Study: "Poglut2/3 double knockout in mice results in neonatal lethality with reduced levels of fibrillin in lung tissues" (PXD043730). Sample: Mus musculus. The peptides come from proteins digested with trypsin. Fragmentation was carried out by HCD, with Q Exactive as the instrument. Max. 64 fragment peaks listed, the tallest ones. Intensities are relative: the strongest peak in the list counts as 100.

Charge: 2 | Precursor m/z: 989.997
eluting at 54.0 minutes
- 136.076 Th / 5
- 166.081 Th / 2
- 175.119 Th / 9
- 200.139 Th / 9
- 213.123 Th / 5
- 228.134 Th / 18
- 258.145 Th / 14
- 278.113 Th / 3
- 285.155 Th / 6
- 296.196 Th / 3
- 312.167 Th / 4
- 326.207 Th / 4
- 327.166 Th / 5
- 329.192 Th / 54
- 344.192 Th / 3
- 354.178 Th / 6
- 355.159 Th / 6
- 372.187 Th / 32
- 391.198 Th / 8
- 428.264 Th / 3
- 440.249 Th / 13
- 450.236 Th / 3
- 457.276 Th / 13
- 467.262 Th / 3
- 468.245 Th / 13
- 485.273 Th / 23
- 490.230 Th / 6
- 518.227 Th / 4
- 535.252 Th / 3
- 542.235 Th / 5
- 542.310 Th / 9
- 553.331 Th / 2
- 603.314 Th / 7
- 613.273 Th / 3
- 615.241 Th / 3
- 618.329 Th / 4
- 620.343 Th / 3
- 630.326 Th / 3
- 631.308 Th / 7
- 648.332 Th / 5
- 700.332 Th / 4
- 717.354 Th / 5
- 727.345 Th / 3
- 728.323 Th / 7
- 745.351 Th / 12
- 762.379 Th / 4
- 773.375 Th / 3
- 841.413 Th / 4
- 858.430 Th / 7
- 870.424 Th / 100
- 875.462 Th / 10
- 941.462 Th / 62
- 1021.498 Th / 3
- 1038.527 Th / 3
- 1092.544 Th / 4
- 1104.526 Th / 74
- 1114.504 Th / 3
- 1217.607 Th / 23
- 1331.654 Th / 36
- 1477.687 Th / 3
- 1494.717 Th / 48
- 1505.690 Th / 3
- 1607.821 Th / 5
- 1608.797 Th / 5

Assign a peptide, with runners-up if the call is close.
1. SGLNIYNLYAPC[Carbamidomethyl]AGGVPGR (0.99)

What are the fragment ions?
| m/z | ion |
|---|---|
| 870.424 | y9+ |
| 1104.526 | y11+ |
| 941.462 | y10+ |
| 329.192 | y3+ |
| 1494.717 | b14+ |
| 1331.654 | y13+ |
| 372.187 | b4+ |
| 485.273 | b5+ |
| 1217.607 | y12+ |
| 228.134 | internal LN |
| 258.145 | b3+ |
| 468.245 | b5-NH3+ |
| 457.276 | a5+ |
| 745.351 | b7-NH3+ |
| 875.462 | b8+ |
| 542.310 | y6+ |
| 200.139 | internal LN-CO |
| 175.119 | y1+ |
| 391.198 | internal NIY |
| 858.430 | b8-NH3+ |
| 631.308 | b6-NH3+ |
| 355.159 | b4-NH3+ |
| 285.155 | internal GLN |
| 354.178 | b4-H2O+ |
| 1607.821 | y15+ |
| 136.076 | immonium Y |
| 648.332 | b6+ |
| 312.167 | y3-NH3+ |
| 762.379 | b7+ |
| 1092.544 | b10-NH3+ |
| 620.343 | a6+ |
| 1477.687 | b14-NH3+ |
| 278.113 | internal YN |
| 344.192 | a4+ |
| 467.262 | b5-H2O+ |
| 773.375 | y8+ |
| 1038.527 | b9+ |
| 630.326 | b6-H2O+ |
| 428.264 | y4+ |
| 1021.498 | b9-NH3+ |